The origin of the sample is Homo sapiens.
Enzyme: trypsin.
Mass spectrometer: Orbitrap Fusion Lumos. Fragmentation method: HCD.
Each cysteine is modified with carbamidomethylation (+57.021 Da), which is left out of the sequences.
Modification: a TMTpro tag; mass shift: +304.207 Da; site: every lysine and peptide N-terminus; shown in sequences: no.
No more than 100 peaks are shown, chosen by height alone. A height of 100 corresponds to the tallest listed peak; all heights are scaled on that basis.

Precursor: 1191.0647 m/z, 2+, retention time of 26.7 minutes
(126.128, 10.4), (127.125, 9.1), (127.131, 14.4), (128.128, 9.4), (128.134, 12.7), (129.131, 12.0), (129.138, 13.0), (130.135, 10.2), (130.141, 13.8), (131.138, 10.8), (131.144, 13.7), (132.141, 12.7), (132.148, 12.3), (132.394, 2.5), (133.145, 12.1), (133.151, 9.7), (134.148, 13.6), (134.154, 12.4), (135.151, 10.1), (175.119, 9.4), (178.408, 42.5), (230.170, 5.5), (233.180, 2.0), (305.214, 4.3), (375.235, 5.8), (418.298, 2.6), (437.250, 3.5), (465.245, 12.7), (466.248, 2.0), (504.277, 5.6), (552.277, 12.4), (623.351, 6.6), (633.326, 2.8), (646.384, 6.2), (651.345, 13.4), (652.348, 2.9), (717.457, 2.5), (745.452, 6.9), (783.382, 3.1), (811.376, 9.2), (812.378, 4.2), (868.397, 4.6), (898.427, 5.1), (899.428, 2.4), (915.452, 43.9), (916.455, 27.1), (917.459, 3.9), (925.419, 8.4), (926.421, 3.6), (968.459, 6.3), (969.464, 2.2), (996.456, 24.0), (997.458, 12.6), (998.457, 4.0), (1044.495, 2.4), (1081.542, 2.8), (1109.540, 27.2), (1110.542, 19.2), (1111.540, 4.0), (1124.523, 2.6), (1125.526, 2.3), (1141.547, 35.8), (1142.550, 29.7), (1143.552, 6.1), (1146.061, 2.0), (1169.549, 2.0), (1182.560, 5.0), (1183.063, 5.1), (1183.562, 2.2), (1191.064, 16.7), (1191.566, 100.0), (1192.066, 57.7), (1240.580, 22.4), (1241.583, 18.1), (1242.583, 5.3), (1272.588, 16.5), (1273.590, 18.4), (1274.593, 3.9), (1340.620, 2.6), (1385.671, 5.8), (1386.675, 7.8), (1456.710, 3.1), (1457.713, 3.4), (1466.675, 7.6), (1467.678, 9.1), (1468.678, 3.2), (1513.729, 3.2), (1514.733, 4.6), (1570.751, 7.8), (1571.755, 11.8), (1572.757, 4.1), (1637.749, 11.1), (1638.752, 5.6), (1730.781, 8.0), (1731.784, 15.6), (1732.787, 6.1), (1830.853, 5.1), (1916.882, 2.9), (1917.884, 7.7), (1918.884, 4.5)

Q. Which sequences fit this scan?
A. CSVCGGAIMPEPGQEETVR
How sure: almost certain

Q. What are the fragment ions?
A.
ion	m/z
reporter ion	126.13
reporter ion	127.13
reporter ion	127.13
reporter ion	128.13
reporter ion	128.13
reporter ion	129.13
reporter ion	129.14
reporter ion	130.14
reporter ion	130.14
reporter ion	131.14
reporter ion	131.14
reporter ion	132.14
reporter ion	132.15
reporter ion	133.15
reporter ion	133.15
reporter ion	134.15
reporter ion	134.15
reporter ion	135.15
y_1+	175.12
tag ion	305.21
y_3+	375.24
a_1+	437.25
b_1+	465.25
b_1+ 13C	466.25
y_4+	504.28
b_2+	552.28
a_3+	623.35
y_5+	633.33
b_3+	651.35
b_3+ 13C	652.35
a_4+	783.38
b_4+	811.38
b_4+ 13C	812.38
b_5+	868.40
y_8-NH3+	898.43
y_8-NH3+ 13C	899.43
y_8+	915.45
y_8+ 13C	916.46
y_8+ 13C2	917.46
b_6+	925.42
b_6+ 13C	926.42
a_7+	968.46
a_7+ 13C	969.46
b_7+	996.46
b_7+ 13C	997.46
b_7+ 13C2	998.46
y_9+	1044.50
a_8+	1081.54
b_8+	1109.54
b_8+ 13C	1110.54
b_8+ 13C2	1111.54
y_10-NH3+	1124.52
y_10-NH3+ 13C	1125.53
y_10+	1141.55
y_10+ 13C	1142.55
y_10+ 13C2	1143.55
prec-NH3++	1182.56
prec-NH3++ 13C	1183.06
prec-NH3++ 13C2	1183.56
prec++	1191.06
b_9+	1240.58
b_9+ 13C	1241.58
b_9+ 13C2	1242.58
y_11+	1272.59
y_11+ 13C	1273.59
y_11+ 13C2	1274.59
y_12+	1385.67
y_12+ 13C	1386.68
y_13+	1456.71
y_13+ 13C	1457.71
b_11+	1466.68
b_11+ 13C	1467.68
b_11+ 13C2	1468.68
y_14+	1513.73
y_14+ 13C	1514.73
y_15+	1570.75
y_15+ 13C	1571.76
y_15+ 13C2	1572.76
y_16+	1730.78
b_14-NH3+	1731.78
b_14-NH3+ 13C	1732.79
y_18+	1916.88